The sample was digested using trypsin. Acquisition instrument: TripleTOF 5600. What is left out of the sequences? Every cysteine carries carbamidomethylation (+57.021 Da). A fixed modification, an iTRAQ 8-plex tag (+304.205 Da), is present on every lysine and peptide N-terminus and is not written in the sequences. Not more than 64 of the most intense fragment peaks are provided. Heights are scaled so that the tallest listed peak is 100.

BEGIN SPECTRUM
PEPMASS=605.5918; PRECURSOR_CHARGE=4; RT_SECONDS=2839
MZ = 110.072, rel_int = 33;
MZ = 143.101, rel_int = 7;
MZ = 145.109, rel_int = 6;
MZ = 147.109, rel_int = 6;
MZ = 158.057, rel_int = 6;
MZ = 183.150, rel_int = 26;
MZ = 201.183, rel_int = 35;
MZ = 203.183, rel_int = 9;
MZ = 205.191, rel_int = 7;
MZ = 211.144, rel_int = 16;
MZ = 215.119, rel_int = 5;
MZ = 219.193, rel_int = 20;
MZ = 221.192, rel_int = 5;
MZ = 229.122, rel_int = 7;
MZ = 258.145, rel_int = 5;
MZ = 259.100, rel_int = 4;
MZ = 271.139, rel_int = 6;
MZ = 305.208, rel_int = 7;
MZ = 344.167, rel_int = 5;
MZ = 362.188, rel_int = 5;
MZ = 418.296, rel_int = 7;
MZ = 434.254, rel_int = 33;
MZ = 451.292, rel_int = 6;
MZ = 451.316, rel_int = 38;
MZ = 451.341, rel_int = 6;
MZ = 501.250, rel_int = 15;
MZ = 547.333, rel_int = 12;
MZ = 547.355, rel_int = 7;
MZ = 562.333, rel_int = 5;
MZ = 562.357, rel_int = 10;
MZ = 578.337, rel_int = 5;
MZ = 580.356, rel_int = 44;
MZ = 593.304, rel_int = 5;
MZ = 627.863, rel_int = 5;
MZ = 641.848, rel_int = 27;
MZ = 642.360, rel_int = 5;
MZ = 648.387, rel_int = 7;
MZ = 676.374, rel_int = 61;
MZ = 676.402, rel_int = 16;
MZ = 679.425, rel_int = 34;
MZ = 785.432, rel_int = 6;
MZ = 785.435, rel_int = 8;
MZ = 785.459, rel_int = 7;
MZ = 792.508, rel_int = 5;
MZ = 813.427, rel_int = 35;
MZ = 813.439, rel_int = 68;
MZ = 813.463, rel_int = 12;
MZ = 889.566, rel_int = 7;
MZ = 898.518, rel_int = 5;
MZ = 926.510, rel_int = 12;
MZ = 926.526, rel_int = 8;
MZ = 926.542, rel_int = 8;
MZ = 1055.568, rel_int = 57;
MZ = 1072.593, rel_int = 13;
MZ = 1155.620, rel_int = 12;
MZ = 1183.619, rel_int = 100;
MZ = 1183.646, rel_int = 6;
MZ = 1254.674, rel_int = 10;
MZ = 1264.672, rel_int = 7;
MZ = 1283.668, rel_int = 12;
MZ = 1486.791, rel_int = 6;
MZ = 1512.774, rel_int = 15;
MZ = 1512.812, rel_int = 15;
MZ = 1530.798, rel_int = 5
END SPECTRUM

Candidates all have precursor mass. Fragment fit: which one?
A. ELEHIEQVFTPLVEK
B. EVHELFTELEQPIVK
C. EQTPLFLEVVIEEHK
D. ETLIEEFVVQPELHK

The answer is A.

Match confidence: secure
Fragment assignments: b7 1183.619; b4 813.439; b3 676.374; b6 1055.568; y2 580.356; y1 451.316; y3 679.425; b1 434.254; imm. H 110.072; b8²⁺ 641.848; internal-PL-CO 183.150; internal-PL 211.144; b10-H2O 1512.812; a7 1155.620; b2 547.333; y2-H2O 562.357; b5 926.526; whole tag 305.208; a3 648.387; b8-H2O 1264.672; y5 889.566; y4 792.508; b10 1530.798